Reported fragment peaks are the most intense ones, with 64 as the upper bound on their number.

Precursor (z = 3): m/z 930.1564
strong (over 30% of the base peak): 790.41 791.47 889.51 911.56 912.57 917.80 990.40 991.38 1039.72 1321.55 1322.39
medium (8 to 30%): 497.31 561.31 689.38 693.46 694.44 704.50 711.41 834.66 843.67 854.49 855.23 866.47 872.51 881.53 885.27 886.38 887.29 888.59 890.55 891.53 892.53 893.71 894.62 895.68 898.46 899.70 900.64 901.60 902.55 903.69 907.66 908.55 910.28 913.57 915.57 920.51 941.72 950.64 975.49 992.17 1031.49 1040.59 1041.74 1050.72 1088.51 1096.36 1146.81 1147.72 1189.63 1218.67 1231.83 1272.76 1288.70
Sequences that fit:
  NVLGLTLPQTLEQYDITVTQDEAVK | highly likely, 90%
Modifications: none | Theoretical neutral mass: 2787.4542 Da | Matched intensity: 44% | Neutral mass: 2787.447 Da | Residues whose order the peaks leave open: N1-L3, G4-L5, P8-Q13, D21-V24
What each peak is: b5 (497.31), y5 (561.31), y6 (689.38), b7-H2O (693.46), b13++ (704.50), b7 (711.41), y7 (790.41), y7 iso1 (791.47), b15++ (843.67), y8 (889.51), b17++ (950.64), y9 (990.40), y17++ or b18-H2O++ (991.38), y18++ (1039.72), b19++ (1050.72), y19++ (1096.36), y20++ (1146.81), y11 (1218.67), y22++ (1231.83), b24++ (1321.55)

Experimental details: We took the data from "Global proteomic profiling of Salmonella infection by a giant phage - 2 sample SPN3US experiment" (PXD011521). Enzyme used for proteolysis: trypsin. The peptides were measured on LTQ Orbitrap Velos. Low-resolution MS/MS; allow 0.5 m/z on fragment masses.